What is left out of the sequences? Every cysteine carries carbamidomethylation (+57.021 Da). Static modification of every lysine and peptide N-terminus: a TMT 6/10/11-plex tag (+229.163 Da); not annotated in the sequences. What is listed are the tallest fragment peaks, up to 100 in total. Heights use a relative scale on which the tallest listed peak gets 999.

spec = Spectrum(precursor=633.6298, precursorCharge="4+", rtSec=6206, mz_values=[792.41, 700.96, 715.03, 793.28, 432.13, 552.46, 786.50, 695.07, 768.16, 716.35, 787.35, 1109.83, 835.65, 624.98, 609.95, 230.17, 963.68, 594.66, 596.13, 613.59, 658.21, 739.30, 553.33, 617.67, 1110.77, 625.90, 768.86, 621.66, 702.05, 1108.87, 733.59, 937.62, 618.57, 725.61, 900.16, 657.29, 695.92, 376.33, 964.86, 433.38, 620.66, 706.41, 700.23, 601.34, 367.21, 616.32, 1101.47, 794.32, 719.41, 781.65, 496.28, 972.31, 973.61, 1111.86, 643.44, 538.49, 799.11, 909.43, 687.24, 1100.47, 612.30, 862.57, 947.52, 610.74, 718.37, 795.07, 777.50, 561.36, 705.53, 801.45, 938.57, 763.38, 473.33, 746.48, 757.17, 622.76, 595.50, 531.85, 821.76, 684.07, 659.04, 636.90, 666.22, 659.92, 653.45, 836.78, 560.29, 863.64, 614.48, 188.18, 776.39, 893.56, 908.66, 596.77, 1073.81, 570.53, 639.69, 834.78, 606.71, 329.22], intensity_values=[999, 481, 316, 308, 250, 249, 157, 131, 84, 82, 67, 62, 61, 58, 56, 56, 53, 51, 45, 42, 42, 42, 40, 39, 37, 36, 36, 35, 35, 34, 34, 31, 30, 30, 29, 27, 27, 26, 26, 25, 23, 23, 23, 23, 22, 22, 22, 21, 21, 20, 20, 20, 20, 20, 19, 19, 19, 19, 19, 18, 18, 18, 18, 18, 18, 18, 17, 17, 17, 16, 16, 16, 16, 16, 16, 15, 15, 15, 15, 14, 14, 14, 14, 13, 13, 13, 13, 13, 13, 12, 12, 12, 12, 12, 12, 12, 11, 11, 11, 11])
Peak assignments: 700.96 = y11+++; 715.03 = y8++; 432.13 = b2; 552.46 = b5++; 695.07 = y11-H2O+++; 716.35 = y2-NH3; 835.65 = b10++; 609.95 = y6++; 733.59 = y2; 900.16 = b11++; 376.33 = y1
Peptide: SDQWKPLNLEEKK
ID confidence: confident, 98%
Mods: only the fixed ones | Molecular formula: C104[13C]16H195N23[15N]4O31 | Calculated mass: 2530.4930 Da | Precursor mass error: -1.2 ppm | Matched intensity: 33% | Bond coverage: 6 of 12 | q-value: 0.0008 | From protein: Eukaryotic translation initiation factor 4 gamma 1 (EIF4G1, Q04637) | Location: 598-610 | Protein's organism: Homo sapiens | Neutral mass: 2530.490 Da | Stretches of unproven order: S1-D2, Q3-K5, P6-L7, N8-E10

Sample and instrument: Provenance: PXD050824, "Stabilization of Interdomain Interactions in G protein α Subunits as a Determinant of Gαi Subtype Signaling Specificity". The sample originates from Homo sapiens. Peptides were generated by digestion with trypsin. The fragmentation method was CID, and the measurements were made on Orbitrap Fusion. MS2 resolution: low (0.5 m/z tolerance).